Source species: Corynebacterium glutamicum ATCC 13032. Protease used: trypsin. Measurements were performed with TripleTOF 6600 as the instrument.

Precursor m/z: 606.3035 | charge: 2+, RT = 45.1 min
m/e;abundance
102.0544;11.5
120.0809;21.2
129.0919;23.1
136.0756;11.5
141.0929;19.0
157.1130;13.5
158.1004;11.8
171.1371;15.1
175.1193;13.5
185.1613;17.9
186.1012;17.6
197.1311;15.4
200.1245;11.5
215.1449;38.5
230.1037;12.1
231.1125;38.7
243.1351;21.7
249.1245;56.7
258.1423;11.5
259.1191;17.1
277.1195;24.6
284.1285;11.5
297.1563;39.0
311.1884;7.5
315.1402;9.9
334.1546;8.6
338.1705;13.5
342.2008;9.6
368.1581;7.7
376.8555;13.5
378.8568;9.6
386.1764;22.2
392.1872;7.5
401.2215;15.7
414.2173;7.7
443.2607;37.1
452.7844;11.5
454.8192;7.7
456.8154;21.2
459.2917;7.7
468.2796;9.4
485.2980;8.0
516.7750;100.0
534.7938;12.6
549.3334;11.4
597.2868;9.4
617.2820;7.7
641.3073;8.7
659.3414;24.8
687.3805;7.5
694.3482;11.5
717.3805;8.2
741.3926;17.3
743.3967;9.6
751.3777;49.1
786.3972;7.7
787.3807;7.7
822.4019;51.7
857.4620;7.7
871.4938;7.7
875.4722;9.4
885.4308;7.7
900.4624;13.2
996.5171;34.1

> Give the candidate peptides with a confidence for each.
EFIAGGAEVYR [almost certain]

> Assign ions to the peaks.
a1	102.0544
F immonium	120.0809
Y immonium	136.0756
y1	175.1193
a2	249.1245
b2	277.1195
y6	694.3482
y7	751.3777
y8	822.4019